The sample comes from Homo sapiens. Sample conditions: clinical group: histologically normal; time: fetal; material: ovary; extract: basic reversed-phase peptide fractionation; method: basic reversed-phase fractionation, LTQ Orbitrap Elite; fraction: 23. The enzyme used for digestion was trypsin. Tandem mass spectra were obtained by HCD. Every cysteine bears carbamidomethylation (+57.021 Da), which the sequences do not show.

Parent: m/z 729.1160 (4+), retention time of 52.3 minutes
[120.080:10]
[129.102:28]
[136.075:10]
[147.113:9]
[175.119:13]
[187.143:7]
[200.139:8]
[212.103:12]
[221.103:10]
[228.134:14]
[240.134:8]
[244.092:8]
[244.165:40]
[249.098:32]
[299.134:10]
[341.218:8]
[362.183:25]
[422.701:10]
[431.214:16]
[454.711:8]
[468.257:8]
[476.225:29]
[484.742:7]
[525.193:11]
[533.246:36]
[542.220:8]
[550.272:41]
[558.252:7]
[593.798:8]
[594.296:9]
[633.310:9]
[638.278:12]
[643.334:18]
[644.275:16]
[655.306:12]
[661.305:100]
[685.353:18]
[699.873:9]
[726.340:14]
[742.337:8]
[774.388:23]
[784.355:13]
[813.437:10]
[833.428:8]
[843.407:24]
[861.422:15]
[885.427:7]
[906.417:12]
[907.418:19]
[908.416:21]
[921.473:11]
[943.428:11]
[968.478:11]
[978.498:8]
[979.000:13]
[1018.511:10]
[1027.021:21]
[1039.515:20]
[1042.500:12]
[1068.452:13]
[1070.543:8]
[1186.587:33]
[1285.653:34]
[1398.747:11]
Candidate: (-17.03)-QHLNGQISPNSENLIVFANKEESHPK, 99%
Mods: cyclisation to pyroglutamate on the N-terminus; Elemental formula: C127H197N37O42; Theoretical neutral mass: 2912.4417 Da; Matched intensity: 76%; Bonds covered: 19 of 25; Protein match: Probable RNA-binding protein 46 (RBM46, Q8TBY0); Species: Homo sapiens; Residues the ladder does not order: Q1-H2, S11-E12, N13-L14, N19-K20, S23-H24
Matched peaks: imm F = 120.080; y1-H2O = 129.102; y1 = 147.113; LN-CO internal = 200.139; PN internal = 212.103; a2 = 221.103; LN internal = 228.134; EN internal = 244.092; y2 = 244.165; b2 = 249.098; SPN internal = 299.134; NLI internal = 341.218; b3 = 362.183; b8-NH3²⁺ = 422.701; b8²⁺ = 431.214; y4 = 468.257; b4 = 476.225; y8²⁺ = 484.742; b5 = 533.246; PNSEN internal = 542.220; y10²⁺ = 593.798; y10²⁺ isotope = 594.296; a6 = 633.310; y11²⁺ = 643.334; b6-NH3 = 644.275; PNSENL internal = 655.306; b6 = 661.305; y12²⁺ = 699.873; y6 = 726.340; b7 = 774.388; y14²⁺ = 813.437; a8 = 833.428; b8-H2O = 843.407; b8 = 861.422; y16²⁺ = 921.473; y8 = 968.478; y17²⁺ = 978.498; y17²⁺ isotope = 979.000; y18-NH3²⁺ = 1018.511; y18²⁺ = 1027.021; y9 = 1039.515; y19²⁺ = 1070.543; y10 = 1186.587; y11 = 1285.653; y12 = 1398.747